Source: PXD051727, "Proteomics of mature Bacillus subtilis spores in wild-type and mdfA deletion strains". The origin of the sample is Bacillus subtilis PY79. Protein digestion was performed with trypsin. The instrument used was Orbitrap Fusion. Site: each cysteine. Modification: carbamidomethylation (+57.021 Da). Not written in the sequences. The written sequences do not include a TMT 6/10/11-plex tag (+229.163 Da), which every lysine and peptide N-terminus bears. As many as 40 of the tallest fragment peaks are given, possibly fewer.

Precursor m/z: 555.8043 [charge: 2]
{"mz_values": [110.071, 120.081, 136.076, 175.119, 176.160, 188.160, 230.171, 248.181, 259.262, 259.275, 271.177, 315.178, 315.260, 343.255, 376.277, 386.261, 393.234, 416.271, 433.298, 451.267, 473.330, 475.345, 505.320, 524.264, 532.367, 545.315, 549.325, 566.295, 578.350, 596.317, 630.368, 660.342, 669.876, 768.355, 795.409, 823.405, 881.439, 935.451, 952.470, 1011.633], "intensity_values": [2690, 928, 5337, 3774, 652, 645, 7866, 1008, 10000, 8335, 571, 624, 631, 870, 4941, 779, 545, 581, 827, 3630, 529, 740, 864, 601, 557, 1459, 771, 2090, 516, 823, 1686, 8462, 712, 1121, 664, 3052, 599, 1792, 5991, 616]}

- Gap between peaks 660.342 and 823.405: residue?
  The difference is 163.063, which corresponds to tyrosine (Y), residue mass 163.063.

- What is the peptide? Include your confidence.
  LSDDYIR (confident)

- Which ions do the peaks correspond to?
  y1 = 175.119, y3 = 451.267, y4 = 566.295, y6 = 768.355, b1 = 343.255, b3 = 545.315, b4 = 660.342, b5 = 823.405, y2-NH3 = 271.177, a1 = 315.260, a5 = 795.409, imm. Y = 136.076, intact tag = 230.171

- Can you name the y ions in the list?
  y1, y3, y4 and y6.